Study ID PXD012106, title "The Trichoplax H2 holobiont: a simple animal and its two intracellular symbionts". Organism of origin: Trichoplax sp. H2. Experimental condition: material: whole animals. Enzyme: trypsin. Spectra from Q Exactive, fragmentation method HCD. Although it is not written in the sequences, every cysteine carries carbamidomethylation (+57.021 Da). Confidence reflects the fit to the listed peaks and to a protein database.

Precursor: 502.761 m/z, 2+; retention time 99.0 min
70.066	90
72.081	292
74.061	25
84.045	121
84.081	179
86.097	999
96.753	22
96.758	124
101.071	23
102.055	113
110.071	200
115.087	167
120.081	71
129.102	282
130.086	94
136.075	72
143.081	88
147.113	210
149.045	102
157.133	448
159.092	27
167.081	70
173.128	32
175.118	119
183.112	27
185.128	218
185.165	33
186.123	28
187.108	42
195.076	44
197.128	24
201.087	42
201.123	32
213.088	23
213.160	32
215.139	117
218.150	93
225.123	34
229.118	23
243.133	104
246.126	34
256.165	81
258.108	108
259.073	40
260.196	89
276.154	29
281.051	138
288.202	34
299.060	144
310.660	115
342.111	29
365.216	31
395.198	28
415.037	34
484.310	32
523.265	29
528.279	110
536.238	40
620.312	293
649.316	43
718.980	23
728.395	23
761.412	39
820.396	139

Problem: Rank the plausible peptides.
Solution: AIAEPSFNR - 0.95

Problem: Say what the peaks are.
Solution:
immonium P: 70.066
immonium E-H2O: 84.045
immonium L/I: 86.097
immonium E: 102.055
immonium F: 120.081
a2: 157.133
y1: 175.118
b2: 185.128
b3: 256.165
y5^2: 310.660
y4: 523.265
y5: 620.312
y7: 820.396

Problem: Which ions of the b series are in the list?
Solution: b2 and b3.

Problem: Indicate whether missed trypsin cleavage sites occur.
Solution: The peptide contains none.